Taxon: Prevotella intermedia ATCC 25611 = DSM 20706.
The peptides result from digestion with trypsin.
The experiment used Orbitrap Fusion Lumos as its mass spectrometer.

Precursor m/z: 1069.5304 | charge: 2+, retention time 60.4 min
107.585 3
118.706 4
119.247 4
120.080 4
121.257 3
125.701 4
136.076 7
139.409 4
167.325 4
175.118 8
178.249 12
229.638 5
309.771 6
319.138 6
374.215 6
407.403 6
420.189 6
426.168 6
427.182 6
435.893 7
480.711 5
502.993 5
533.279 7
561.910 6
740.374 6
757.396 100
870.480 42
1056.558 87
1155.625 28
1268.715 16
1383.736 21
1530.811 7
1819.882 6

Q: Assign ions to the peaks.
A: y1 +R at 175.118 | y3 +QA at 374.215 | y7 at 757.396 | y8 +L at 870.480 | y9 +W at 1056.558 | y10 +V at 1155.625 | y11 +L at 1268.715 | y12 +D at 1383.736 | y13 +F at 1530.811 | y7-NH3 at 740.374 | b4-H2O at 427.182 | internal DYF at 426.168 | immonium F at 120.080 | immonium Y at 136.076

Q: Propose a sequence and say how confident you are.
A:
1) ELSDYFDLVWLPQSAQAR (almost certain)

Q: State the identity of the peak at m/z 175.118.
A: At m/z 175.118 the ion is y1, which denotes the last residue (R), charge 1+.

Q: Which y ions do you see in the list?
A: y1, y3, y7, y8, y9, y10, y11, y12 and y13.

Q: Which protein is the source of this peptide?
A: Alpha-amylase (CTI18_04490, A0A2G8IAU7), residues 53 to 70; it is shared, with other genes numbering 10.

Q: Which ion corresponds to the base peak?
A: The peak at m/z 757.396 is the ion y7, which here means the last 7 residues (PQSAQAR), charge 1+.